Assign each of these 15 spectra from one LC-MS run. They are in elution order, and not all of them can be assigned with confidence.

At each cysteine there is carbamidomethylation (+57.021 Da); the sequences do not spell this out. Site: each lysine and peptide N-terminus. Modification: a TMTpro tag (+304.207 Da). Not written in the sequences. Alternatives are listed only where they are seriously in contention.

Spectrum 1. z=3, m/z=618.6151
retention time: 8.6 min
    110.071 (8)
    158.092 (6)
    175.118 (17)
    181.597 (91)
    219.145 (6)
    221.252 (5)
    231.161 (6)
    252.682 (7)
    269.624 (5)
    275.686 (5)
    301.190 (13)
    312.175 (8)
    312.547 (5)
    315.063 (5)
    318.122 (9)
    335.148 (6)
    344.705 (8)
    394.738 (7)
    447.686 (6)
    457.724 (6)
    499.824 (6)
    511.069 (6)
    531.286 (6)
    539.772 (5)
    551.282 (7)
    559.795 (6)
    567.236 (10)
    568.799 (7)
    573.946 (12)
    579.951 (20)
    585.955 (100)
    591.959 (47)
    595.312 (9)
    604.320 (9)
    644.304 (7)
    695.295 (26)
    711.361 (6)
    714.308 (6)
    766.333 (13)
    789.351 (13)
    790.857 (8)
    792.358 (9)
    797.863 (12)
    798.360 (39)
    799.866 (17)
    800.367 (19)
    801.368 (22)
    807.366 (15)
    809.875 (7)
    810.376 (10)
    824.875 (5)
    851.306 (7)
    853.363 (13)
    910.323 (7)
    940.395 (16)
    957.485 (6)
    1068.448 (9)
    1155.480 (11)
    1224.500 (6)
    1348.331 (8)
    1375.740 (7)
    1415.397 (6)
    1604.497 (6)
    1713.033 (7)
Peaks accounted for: 175.118 (y1 +R); 335.148 (y2 +C); 567.236 (y4 +MT); 695.295 (y6 +GA); 766.333 (y7 +A); 853.363 (y8 +S); 940.395 (y9 +S); 1068.448 (y10 +Q); 1155.480 (y11 +S); 231.161 (b1++ +R); 457.724 (b5++); 644.304 (b10++); 158.092 (y1-NH3); 318.122 (y2-NH3); 1224.500 (y12-H3PO4); 301.190 (b3-H3PO4++); 344.705 (b4-H3PO4++); 531.286 (b8-H3PO4++); 559.795 (b9-H3PO4++); 595.312 (b10-H3PO4++); 711.361 (b12-H3PO4++); 585.955 (precursor-H3PO4+++)
ID: RAS(ph)SQSSAGAMTCR
Estimated confidence: 98%
Alternatives: none
Mods: phosphorylation on S3 | Chemical formula: C62[13C]7H122N23[15N]2O28PS2

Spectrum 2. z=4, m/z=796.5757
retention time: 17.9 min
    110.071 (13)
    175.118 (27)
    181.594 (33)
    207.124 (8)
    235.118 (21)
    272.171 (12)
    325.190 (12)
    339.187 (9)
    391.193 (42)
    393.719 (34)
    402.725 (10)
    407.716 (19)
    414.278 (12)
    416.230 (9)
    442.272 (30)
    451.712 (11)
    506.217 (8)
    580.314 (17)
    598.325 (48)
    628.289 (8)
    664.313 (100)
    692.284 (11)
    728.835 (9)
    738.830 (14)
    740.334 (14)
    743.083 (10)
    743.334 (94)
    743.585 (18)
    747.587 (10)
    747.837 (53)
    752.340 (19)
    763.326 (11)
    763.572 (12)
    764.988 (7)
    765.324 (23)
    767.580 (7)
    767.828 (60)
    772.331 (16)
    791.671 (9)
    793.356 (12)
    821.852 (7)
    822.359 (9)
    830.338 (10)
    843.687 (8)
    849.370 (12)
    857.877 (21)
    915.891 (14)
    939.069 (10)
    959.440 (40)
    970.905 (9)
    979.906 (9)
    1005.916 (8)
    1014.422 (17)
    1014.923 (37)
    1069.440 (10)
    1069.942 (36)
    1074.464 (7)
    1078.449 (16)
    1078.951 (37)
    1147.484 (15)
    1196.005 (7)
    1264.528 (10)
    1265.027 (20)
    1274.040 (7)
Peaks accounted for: 175.118 (y1 +R); 391.193 (y3 +SE); 506.217 (y4 +D); 692.284 (y6 +GE); 451.712 (y8++ +PL); 959.440 (y9 +G); 1074.464 (y10 +D); 664.313 (y12++ +PR); 728.835 (y13++ +E); 857.877 (y15++ +EE); 979.906 (y17++ +ED); 442.272 (b1 +H); 793.356 (b4 +SS(ph)P); 849.370 (y15-NH3++); 970.905 (y17-H2O++); 1014.422 (y18-H3PO4++); 1078.449 (y19-H3PO4++); 598.325 (b3-H3PO4); 414.278 (a1); 110.071 (immonium H); 1014.923 (y18-H3PO4++ 13C); 1078.951 (y19-H3PO4++ 13C)
ID: HSS(ph)PHQS(ph)EDEEEPRDGPLGEDSER
Estimated confidence: 60%
Alternatives: HS(ph)SPHQS(ph)EDEEEPRDGPLGEDSER (40%)

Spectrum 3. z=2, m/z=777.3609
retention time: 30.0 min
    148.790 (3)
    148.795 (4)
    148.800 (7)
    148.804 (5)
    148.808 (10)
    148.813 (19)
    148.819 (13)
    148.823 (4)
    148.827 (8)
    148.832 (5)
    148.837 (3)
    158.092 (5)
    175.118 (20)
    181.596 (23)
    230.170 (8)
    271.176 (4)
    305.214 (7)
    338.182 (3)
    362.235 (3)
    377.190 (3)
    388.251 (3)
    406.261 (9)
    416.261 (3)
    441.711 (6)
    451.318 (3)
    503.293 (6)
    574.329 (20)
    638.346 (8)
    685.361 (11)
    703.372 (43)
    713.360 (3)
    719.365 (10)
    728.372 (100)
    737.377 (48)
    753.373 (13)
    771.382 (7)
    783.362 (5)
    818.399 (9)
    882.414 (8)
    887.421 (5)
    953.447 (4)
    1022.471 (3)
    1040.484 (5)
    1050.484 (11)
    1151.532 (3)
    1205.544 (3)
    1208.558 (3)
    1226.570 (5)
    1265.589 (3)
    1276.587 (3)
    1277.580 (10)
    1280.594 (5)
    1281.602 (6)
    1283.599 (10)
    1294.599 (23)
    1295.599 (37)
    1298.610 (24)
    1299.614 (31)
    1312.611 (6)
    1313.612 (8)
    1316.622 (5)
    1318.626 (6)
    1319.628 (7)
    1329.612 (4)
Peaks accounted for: 175.118 (y1 +R); 416.261 (y3 +QL); 503.293 (y4 +S); 574.329 (y5 +A); 703.372 (y6 +E); 818.399 (y7 +D); 406.261 (b1 +T); 158.092 (y1-NH3); 271.176 (y2-NH3); 685.361 (y6-H2O); 887.421 (y8-H3PO4); 1050.484 (y9-H3PO4); 638.346 (b3-H3PO4); 753.373 (b4-H3PO4); 882.414 (b5-H3PO4); 953.447 (b6-H3PO4); 1040.484 (b7-H3PO4); 728.372 (precursor-H3PO4++); 305.214 (cleaved tag)
ID: TYS(ph)DEASQLR
Estimated confidence: 99%
Alternatives: none
Mods: phosphorylation on S3 | Chemical formula: C56[13C]7H102N15[15N]2O26P

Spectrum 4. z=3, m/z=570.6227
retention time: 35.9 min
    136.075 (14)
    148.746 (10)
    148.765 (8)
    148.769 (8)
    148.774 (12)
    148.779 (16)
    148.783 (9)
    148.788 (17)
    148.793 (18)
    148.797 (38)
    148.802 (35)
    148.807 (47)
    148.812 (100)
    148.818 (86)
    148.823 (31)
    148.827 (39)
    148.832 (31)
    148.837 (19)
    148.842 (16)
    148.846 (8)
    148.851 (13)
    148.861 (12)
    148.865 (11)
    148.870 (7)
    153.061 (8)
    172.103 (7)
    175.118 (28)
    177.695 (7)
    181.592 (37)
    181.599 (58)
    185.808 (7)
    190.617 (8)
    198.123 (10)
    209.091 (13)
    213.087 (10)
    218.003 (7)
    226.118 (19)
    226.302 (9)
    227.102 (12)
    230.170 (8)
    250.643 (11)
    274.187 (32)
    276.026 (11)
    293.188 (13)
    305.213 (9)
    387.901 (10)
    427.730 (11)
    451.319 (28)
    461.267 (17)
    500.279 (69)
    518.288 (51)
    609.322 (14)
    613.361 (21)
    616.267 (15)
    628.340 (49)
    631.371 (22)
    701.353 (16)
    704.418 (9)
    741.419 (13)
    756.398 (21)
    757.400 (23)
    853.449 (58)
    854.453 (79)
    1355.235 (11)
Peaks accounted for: 175.118 (y1 +R); 274.187 (y2 +V); 500.279 (y4 +PE); 250.643 (y4++); 628.340 (y6 +GA); 756.398 (y7 +Q); 853.449 (y8 +P); 616.267 (b3 +SS(ph)G); 461.267 (b2-H3PO4); 518.288 (b3-H3PO4); 631.371 (b4-H3PO4); 226.118 (int(GAP)); 305.213 (cleaved tag)
ID: SS(ph)GLQPQGAPEVR
Estimated confidence: 70%
Alternatives: S(ph)SGLQPQGAPEVR (30%)

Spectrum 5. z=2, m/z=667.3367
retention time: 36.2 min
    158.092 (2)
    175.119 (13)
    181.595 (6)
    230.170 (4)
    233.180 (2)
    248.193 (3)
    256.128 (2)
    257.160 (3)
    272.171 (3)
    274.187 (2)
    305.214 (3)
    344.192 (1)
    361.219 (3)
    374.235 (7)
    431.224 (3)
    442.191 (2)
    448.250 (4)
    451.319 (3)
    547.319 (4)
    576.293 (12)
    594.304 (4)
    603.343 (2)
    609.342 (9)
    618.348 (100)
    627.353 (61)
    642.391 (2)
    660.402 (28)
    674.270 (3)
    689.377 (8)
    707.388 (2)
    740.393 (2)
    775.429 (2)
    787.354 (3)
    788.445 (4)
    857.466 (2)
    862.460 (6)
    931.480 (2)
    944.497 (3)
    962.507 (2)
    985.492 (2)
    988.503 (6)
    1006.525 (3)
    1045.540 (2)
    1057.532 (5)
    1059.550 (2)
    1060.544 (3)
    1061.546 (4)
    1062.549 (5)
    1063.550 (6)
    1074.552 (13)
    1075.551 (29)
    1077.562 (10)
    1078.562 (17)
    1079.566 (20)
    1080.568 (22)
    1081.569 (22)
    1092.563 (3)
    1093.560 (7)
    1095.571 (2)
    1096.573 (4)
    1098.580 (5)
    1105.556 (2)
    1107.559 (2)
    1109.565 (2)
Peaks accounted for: 175.119 (y1 +R); 274.187 (y2 +V); 361.219 (y3 +S); 448.250 (y4 +S); 547.319 (y5 +V); 660.402 (y6 +I); 775.429 (y7 +D); 862.460 (y8 +S); 674.270 (b3 +S(ph)SD); 787.354 (b4 +I); 158.092 (y1-NH3); 257.160 (y2-NH3); 344.192 (y3-NH3); 431.224 (y4-NH3); 642.391 (y6-H2O); 576.293 (b3-H3PO4); 689.377 (b4-H3PO4); 788.445 (b5-H3PO4); 962.507 (b7-H3PO4); 618.348 (precursor-H3PO4++); 305.214 (cleaved tag)
ID: S(ph)SDIVSSVR
Estimated confidence: 98%
Alternatives: none
Mods: phosphorylation on S1 | Chemical formula: C46[13C]7H94N13[15N]2O22P

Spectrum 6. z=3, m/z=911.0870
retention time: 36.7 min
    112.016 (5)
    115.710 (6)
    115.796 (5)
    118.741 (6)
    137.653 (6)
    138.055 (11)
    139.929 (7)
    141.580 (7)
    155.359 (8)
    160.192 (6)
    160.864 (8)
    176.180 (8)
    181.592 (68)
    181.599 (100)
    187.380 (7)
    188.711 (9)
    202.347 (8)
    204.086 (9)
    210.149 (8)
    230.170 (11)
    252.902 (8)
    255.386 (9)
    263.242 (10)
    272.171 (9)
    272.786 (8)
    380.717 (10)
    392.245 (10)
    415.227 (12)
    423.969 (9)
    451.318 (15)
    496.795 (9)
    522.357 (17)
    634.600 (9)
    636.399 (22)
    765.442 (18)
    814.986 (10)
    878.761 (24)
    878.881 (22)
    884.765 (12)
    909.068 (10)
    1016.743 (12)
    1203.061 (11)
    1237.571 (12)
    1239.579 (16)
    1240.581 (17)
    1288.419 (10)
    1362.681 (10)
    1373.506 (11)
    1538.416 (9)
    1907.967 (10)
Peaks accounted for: 451.318 (y1 +K); 522.357 (y2 +A); 636.399 (y3 +N); 765.442 (y4 +E); 392.245 (b1 +S); 380.717 (b4++ +PRD); 415.227 (b5-H3PO4++)
ID: SPRDS(ph)GCYESSENLENAK
Estimated confidence: 65%
Alternatives: SPRDSGCYESS(ph)ENLENAK (10%); SPRDSGCYES(ph)SENLENAK (10%); SPRDSGCY(ph)ESSENLENAK (5%)

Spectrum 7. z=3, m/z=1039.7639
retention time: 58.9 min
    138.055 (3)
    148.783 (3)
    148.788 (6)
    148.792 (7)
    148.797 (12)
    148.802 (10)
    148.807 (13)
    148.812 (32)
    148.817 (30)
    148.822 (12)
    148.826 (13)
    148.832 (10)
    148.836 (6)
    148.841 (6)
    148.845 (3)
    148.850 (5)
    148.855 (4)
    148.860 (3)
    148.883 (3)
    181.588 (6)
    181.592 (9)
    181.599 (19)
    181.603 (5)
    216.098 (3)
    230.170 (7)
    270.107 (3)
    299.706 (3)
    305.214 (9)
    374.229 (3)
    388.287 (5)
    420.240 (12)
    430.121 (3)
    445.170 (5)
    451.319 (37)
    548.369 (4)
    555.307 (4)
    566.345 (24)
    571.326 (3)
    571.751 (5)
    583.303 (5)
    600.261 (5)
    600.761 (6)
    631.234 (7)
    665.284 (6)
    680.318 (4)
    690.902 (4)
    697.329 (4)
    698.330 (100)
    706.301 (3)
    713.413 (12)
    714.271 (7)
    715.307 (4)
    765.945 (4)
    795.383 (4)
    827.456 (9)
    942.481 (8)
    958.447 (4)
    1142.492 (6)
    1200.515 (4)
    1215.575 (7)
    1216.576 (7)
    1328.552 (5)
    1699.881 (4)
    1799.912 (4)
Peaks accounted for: 451.319 (y1 +K); 566.345 (y2 +D); 713.413 (y3 +F); 827.456 (y4 +N); 942.481 (y5 +D); 1215.575 (y8 +GSE); 420.240 (b1 +D); 583.303 (b2 +Y); 698.330 (b3 +D); 795.383 (b4 +P); 958.447 (b5 +Y); 680.318 (b3-H2O); 1142.492 (b7-H3PO4); 1328.552 (b9-H3PO4); 555.307 (a2); 216.098 (int(SQ)); 305.214 (cleaved tag); 1216.576 (y8 13C)
ID: DYDPYS(ph)DGETCSQGSEDNFDK
Estimated confidence: 99%
Alternatives: none
Mods: phosphorylation on S6 | Chemical formula: C115[13C]14H188N27[15N]4O54PS

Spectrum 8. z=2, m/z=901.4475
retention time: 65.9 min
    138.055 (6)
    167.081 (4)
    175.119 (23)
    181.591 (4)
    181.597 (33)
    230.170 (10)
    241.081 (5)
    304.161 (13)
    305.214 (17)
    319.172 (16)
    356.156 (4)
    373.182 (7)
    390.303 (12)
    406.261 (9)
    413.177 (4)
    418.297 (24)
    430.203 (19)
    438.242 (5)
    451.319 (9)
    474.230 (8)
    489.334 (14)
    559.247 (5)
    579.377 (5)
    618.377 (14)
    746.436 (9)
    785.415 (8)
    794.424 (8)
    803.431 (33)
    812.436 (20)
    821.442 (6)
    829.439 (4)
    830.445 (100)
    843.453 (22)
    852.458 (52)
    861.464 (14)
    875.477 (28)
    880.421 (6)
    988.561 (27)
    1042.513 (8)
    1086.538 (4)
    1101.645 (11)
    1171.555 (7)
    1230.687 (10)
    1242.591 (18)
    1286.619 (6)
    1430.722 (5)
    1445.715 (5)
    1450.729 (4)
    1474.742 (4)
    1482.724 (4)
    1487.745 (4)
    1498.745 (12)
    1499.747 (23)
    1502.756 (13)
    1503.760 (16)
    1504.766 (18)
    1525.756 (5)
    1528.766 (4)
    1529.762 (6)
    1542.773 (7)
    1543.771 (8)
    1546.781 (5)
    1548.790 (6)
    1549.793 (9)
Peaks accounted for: 175.119 (y1 +R); 304.161 (y2 +E); 418.297 (b1 +L); 489.334 (b2 +A); 618.377 (b3 +E); 746.436 (b4 +Q); 875.477 (b5 +E); 988.561 (b6 +L); 1101.645 (b7 +I); 1230.687 (b8 +E); 1498.745 (b10 +TS(ph)); 373.182 (y3-H3PO4); 474.230 (y4-H3PO4); 829.439 (y7-H3PO4); 1086.538 (y9-H3PO4); 1286.619 (y11-H3PO4); 390.303 (a1); 852.458 (precursor-H3PO4++); 305.214 (cleaved tag)
ID: LAEQELIETS(ph)ER
Estimated confidence: 95%
Alternatives: none
Mods: phosphorylation on S10 | Chemical formula: C67[13C]7H126N17[15N]2O30P

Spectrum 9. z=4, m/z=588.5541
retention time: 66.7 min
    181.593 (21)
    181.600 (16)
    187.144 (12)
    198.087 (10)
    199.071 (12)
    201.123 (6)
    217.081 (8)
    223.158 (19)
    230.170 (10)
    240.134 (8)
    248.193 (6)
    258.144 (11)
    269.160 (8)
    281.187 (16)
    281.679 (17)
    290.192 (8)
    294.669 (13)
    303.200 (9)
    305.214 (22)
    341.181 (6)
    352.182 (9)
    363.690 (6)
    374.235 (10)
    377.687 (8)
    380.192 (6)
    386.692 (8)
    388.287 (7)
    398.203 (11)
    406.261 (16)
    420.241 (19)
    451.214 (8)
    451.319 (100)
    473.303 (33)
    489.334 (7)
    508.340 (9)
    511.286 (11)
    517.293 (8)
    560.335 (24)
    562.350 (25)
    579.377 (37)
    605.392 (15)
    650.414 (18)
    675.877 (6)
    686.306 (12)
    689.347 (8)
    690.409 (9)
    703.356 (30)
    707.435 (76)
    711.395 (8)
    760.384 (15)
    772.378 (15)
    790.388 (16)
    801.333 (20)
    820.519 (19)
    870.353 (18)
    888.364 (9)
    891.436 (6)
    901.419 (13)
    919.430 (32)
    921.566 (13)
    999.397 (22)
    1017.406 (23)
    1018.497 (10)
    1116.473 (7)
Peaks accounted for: 451.319 (y1 +K); 579.377 (y2 +Q); 290.192 (y2++); 650.414 (y3 +A); 707.435 (y4 +G); 820.519 (y5 +I); 921.566 (y6 +T); 686.306 (b3 +S(ph)VD); 801.333 (b4 +D); 888.364 (b5 +S); 1017.406 (b6 +E); 1116.473 (b7 +V); 562.350 (y2-NH3); 281.679 (y2-NH3++); 690.409 (y4-NH3); 473.303 (b2-H3PO4); 703.356 (b4-H3PO4); 790.388 (b5-H3PO4); 870.353 (b5-H2O); 919.430 (b6-H3PO4); 999.397 (b6-H2O); 1018.497 (b7-H3PO4); 199.071 (int(SE-H2O)); 201.123 (int(VT)); 217.081 (int(SE)); 240.134 (int(VGT-H2O)); 258.144 (int(VGT)); 305.214 (cleaved tag)
ID: S(ph)VDDSEVGTGVTIGAQK
Estimated confidence: 99%
Alternatives: none
Mods: phosphorylation on S1 | Chemical formula: C84[13C]14H166N21[15N]4O38P

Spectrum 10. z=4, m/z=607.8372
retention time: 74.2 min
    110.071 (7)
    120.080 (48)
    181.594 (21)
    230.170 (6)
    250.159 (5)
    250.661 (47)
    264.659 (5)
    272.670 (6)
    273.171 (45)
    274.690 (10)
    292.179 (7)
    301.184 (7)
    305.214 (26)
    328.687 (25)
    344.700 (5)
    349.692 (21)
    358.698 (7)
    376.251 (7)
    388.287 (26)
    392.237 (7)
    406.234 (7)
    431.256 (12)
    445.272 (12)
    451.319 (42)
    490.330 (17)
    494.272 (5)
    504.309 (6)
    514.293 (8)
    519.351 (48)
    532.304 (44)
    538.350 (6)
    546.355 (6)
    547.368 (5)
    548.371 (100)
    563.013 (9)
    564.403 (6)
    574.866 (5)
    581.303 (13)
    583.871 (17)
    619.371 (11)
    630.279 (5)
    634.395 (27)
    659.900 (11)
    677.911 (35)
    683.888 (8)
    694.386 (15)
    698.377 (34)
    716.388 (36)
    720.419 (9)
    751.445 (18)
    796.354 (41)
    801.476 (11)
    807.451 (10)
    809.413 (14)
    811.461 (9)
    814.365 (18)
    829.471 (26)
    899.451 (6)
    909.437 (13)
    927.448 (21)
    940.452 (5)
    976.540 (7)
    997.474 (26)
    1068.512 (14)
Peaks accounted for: 451.319 (y1 +K); 548.371 (y2 +P); 274.690 (y2++); 519.351 (y4++ +GK); 583.871 (y5++ +E); 634.395 (y6++ +T); 677.911 (y7++ +S); 751.445 (y8++ +F); 376.251 (b1 +A); 630.279 (b3 +SS(ph)); 814.365 (b5 +PS); 927.448 (b6 +L); 574.866 (y5-H2O++); 445.272 (b2-H2O); 532.304 (b3-H3PO4); 716.388 (b5-H3PO4); 796.354 (b5-H2O); 829.471 (b6-H3PO4); 909.437 (b6-H2O); 976.540 (b7-H3PO4); 899.451 (a6); 490.330 (int(GK)); 619.371 (int(EGK)); 720.419 (int(TEGK)); 120.080 (immonium F); 305.214 (cleaved tag)
ID: ASS(ph)PSLFSTEGKPK
Estimated confidence: 55%
Alternatives: AS(ph)SPSLFSTEGKPK (45%)

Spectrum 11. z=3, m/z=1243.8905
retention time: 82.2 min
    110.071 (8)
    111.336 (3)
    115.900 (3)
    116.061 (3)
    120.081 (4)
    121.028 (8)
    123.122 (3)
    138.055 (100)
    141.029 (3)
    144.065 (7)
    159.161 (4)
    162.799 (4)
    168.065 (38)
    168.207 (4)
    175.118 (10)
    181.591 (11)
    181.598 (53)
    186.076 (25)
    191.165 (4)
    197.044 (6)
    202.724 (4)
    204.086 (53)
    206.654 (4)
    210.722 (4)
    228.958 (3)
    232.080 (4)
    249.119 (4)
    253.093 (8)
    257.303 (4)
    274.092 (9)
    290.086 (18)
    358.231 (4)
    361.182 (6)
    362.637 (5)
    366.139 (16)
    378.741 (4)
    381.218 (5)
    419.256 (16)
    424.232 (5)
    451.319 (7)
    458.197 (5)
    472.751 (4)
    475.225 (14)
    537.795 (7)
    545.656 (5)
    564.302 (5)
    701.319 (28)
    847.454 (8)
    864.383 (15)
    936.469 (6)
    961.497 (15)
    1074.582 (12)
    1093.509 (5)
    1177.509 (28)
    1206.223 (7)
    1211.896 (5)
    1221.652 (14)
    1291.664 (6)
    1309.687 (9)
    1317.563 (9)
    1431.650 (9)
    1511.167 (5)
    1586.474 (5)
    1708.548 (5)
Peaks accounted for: 175.118 (y1 +R); 361.182 (y3 +GE); 475.225 (y4 +N); 701.319 (y6 +PE); 864.383 (y7 +Y); 1177.509 (y10 +PSE); 419.256 (b1 +N); 847.454 (b5); 961.497 (b6 +N); 1074.582 (b7 +L); 1221.652 (b8 +F); 458.197 (y4-NH3); 1317.563 (y12-H3PO4); 1291.664 (b9-NH3); 110.071 (immonium H); 120.081 (immonium F)
ID: NLNNSNLFSPVNHDSEDLAS(ph)PSEYPENGER
Estimated confidence: 85%
Alternatives: none
Mods: phosphorylation on S20 | Chemical formula: C148[13C]7H235N42[15N]2O61P

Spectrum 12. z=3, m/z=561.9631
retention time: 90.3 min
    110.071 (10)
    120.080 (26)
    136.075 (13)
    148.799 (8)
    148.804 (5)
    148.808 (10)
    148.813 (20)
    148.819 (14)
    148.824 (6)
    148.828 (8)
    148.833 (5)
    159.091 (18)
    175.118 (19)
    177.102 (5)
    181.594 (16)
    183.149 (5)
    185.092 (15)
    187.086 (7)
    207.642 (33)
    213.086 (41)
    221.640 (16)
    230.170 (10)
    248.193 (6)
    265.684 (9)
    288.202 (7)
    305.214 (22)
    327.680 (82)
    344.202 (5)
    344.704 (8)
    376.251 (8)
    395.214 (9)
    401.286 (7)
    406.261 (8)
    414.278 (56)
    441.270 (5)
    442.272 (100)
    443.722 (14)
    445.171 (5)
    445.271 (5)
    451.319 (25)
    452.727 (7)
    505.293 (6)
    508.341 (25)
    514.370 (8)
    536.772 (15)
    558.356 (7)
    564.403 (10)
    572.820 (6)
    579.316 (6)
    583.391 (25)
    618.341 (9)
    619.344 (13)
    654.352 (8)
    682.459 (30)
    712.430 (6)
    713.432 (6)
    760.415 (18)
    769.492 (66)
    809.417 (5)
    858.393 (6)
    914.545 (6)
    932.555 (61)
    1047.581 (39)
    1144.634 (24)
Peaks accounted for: 175.118 (y1 +R); 288.202 (y2 +L); 401.286 (y3 +L); 514.370 (y4 +L); 442.272 (b1 +H); 221.640 (b1++); 654.352 (b3 +PD); 327.680 (b3++); 452.727 (b5++ +YS); 583.391 (y5-H3PO4); 682.459 (y6-H3PO4); 769.492 (y7-H3PO4); 932.555 (y8-H3PO4); 1047.581 (y9-H3PO4); 1144.634 (y10-H3PO4); 572.820 (y10-H3PO4++); 443.722 (b5-H2O++); 536.772 (b7-H3PO4++); 414.278 (a1); 185.092 (int(PD-CO)); 213.086 (int(PD)); 110.071 (immonium H); 136.075 (immonium Y); 305.214 (cleaved tag)
ID: HPDYSVS(ph)LLLR
Estimated confidence: 99%
Alternatives: none
Mods: phosphorylation on S7 | Chemical formula: C67[13C]7H120N17[15N]2O23P

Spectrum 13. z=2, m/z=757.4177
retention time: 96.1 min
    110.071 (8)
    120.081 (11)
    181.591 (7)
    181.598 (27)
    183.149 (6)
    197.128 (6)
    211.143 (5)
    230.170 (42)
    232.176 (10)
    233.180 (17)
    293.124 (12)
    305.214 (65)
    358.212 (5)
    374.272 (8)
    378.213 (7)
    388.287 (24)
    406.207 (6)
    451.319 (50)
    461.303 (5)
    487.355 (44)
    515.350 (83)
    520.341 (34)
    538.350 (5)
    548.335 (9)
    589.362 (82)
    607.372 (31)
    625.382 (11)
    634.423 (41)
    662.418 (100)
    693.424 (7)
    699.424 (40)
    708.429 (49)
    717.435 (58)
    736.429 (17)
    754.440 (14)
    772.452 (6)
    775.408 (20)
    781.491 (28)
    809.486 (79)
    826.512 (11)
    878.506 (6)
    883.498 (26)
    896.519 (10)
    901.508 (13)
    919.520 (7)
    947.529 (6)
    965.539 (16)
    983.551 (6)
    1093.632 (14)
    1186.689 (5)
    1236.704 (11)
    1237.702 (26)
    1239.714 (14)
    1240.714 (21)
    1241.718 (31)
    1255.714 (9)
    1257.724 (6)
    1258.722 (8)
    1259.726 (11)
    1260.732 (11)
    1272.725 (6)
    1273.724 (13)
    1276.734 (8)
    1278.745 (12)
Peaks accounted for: 451.319 (y1 +K); 538.350 (y2 +S); 515.350 (b2 +PL); 662.418 (b3 +F); 809.486 (b4 +F); 520.341 (y2-H2O); 607.372 (y3-H3PO4); 754.440 (y4-H3PO4); 901.508 (y5-H3PO4); 878.506 (b5-H3PO4); 965.539 (b6-H3PO4); 374.272 (a1); 487.355 (a2); 634.423 (a3); 781.491 (a4); 708.429 (precursor-H3PO4++); 120.081 (immonium F); 305.214 (cleaved tag)
ID: PLFFS(ph)SK
Estimated confidence: 80%
Alternatives: none

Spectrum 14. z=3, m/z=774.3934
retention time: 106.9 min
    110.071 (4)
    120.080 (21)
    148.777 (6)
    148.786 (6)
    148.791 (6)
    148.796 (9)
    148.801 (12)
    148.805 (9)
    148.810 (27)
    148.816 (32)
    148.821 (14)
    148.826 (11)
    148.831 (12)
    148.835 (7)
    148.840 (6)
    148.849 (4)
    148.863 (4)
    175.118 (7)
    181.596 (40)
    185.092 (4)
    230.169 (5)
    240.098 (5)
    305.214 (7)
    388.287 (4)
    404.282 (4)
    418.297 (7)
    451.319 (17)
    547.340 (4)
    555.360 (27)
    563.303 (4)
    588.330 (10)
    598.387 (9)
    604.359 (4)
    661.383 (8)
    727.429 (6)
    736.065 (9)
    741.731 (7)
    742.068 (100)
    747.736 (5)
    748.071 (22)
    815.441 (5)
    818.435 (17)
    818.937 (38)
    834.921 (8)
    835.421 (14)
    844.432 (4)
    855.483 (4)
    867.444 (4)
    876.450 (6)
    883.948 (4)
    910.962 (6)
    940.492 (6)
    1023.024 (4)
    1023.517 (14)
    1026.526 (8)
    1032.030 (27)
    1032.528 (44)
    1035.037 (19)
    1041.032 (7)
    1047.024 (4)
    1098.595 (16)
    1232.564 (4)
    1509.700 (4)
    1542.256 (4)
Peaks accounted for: 175.118 (y1 +R); 555.360 (y5); 815.441 (y7 +ME); 1098.595 (y10 +PSV); 818.435 (y14++); 404.282 (b1 +V); 588.330 (b3-H3PO4); 563.303 (b7-H3PO4++); 834.921 (b12-H3PO4++); 741.731 (precursor-H3PO4+++); 120.080 (immonium F); 305.214 (cleaved tag); 835.421 (b12-H3PO4++ 13C)
ID: VS(ph)DSFFRPSVMEPILGR
Estimated confidence: 90%
Alternatives: none
Mods: phosphorylation on S2 | Chemical formula: C95[13C]7H163N24[15N]2O31PS

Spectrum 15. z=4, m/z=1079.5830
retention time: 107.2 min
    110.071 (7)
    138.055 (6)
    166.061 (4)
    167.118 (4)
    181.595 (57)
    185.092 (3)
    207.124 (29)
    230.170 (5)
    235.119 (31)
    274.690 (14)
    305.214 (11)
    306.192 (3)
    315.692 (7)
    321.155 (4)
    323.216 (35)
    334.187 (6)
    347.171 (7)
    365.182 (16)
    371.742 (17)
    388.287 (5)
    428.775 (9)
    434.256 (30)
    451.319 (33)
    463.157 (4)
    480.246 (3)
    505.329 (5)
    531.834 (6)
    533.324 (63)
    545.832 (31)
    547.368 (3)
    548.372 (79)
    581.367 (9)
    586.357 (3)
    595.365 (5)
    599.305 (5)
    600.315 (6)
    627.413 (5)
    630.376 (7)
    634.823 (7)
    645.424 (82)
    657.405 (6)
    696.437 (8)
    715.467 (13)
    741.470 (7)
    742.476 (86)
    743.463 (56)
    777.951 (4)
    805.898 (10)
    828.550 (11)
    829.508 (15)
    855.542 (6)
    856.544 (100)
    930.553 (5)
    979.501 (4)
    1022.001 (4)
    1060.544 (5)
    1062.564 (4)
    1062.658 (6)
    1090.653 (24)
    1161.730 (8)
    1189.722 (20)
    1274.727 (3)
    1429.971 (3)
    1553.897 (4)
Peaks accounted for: 451.319 (y1 +K); 548.372 (y2 +P); 274.690 (y2++); 645.424 (y3 +P); 323.216 (y3++); 742.476 (y4 +P); 371.742 (y4++); 829.508 (y5 +S); 930.553 (y6 +T); 586.357 (y9++ +GAL); 434.256 (b1 +E); 533.324 (b2 +V); 630.376 (b3 +P); 743.463 (b4 +L); 856.544 (b5 +L); 1090.653 (b7 +PH); 545.832 (b7++); 1189.722 (b8 +V); 595.365 (b8++); 627.413 (y3-H2O); 1553.897 (b12-H3PO4); 505.329 (a2); 715.467 (a4); 828.550 (a5); 1062.658 (a7); 1161.730 (a8); 185.092 (int(SP)); 207.124 (int(PH-CO)); 235.119 (int(PH)); 334.187 (int(PHV)); 463.157 (int(PPTS(ph))); 657.405 (int(PLLPHV)); 110.071 (immonium H); 305.214 (cleaved tag)
ID: EVPLLPHVPPTS(ph)PPKS(ph)PVSDTLSGALTSPPPK
Estimated confidence: 35%
Alternatives: EVPLLPHVPPTS(ph)PPKSPVSDTLS(ph)GALTSPPPK (10%); EVPLLPHVPPTS(ph)PPKSPVS(ph)DTLSGALTSPPPK (10%); EVPLLPHVPPTSPPKS(ph)PVSDTLS(ph)GALTSPPPK (5%)

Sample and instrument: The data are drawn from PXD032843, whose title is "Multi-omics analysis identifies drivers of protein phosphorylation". The biological material was derived from Mus musculus. Conditions of this sample: strain: Collaborative Cross strains (mixed in multiplex); material: heart; treatment: fasted 6 hours; extract: Fe-NTA phosphopeptide enrichment; multiplexed samples: male and female mice of 58 Collaborative Cross strains plus pooled reference. Protease: trypsin. Method used for fragmentation: HCD.